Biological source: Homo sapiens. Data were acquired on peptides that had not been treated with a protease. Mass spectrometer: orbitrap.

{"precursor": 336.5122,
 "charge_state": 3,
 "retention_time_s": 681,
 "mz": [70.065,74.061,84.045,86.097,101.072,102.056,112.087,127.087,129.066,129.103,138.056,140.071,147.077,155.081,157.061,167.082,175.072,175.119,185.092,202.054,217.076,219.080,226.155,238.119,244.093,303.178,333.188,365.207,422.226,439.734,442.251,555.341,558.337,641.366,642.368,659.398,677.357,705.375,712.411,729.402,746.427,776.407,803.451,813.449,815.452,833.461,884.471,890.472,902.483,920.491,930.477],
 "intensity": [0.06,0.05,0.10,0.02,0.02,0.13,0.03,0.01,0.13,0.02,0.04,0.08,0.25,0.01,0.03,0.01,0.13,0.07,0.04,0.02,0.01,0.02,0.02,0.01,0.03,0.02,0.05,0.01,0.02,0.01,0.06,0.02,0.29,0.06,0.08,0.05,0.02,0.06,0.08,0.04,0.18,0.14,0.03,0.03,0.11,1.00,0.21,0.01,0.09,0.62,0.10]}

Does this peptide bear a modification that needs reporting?
None to report.

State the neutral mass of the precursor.
By the relation M = (m/z − 1.00728) × 3, M is 1006.515 Da.

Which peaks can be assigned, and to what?
175.119 [y1], 303.178 [y2], 659.398 [y5], 746.427 [y6], 833.461 [y7], 920.491 [y8], 175.072 [b2], 442.251 [y3-NH3], 555.341 [y4-NH3], 642.368 [y5-NH3], 729.402 [y6-NH3], 365.207 [y6-NH3 2+], 815.452 [y7-H2O], 902.483 [y8-H2O], 157.061 [b2-H2O], 244.093 [b3-H2O], 147.077 [a2], 84.045 [immonium Q-NH3], 86.097 [immonium L/I], 101.072 [immonium Q], 112.087 [immonium R-NH3]

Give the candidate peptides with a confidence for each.
1. SSSSSIRQR (confidence 0.99)
Further peaks fit a co-eluting peptide: ETAM[Oxidation]PKGTR [z=3] - 333.188 [y3], 558.337 [y5], 705.375 [y6], 776.407 [y7]